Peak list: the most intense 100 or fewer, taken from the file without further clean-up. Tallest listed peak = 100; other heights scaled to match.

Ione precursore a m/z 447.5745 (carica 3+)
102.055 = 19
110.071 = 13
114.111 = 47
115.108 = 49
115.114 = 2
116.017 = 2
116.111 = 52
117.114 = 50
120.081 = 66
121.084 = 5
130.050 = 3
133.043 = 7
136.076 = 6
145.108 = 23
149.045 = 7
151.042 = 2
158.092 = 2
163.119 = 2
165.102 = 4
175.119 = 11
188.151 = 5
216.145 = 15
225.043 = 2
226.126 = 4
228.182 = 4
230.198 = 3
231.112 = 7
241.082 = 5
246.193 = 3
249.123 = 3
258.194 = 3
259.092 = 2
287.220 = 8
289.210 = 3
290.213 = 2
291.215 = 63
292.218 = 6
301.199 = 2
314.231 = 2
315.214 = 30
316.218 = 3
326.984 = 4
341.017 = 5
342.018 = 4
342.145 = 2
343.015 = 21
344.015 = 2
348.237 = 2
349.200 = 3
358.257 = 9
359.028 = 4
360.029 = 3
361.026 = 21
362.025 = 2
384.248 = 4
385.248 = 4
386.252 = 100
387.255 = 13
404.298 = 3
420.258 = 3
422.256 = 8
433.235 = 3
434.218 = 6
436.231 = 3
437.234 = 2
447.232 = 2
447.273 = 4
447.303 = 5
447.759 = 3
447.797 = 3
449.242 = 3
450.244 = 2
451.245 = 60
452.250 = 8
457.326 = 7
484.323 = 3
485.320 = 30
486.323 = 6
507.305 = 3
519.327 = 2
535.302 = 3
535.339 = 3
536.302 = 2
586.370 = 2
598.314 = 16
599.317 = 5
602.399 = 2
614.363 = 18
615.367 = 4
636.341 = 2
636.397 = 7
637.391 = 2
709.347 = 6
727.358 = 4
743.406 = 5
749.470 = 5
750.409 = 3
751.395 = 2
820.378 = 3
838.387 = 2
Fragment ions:
386.252  b3
120.081  F immonium
291.215  y1
451.245  y2
116.111  tag reporter
117.114  tag reporter
115.108  tag reporter
114.111  tag reporter
315.214  b2
485.320  b4
145.108  cleaved tag
102.055  E immonium
614.363  b5
598.314  y3
216.145  b1
387.255  b3 iso1
358.257  a3
287.220  a2
452.250  y2 iso1
133.043  C(cam) immonium
457.326  a4
292.218  y1 iso1
709.347  y4-H2O
434.218  y2-NH3
486.323  b4 iso1
121.084  F immonium iso1
599.317  y3 iso1
241.082  internal-EE-H2O
743.406  b6
188.151  a1
615.367  b5 iso1
727.358  y4
226.126  y2^2
316.218  b2 iso1
433.235  y2-H2O
115.114  tag reporter
259.092  internal-EE
838.387  y5-H2O
586.370  a5
Likeliest peptide: [+144.1021]-AVAVEEFC[+57.0215]K[+144.1021]
P(correct): 99%
PTMs: an iTRAQ 4-plex tag on the N-terminus, carbamidomethylation on C8 and an iTRAQ 4-plex tag on K9 | Share of listed intensity explained: 75% | Cleavages seen: 8 of 8 | Species: Mus musculus | Neutral mass: 1339.702 Da | Order not shown by the fragments: none

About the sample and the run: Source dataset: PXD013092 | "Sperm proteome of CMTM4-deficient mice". Species sampled: Mus musculus. Sample details: material: sperm; itraq mix: Cmtm4 knockout and wild type. The digesting enzyme was trypsin. Mass spectrometer used: Q Exactive.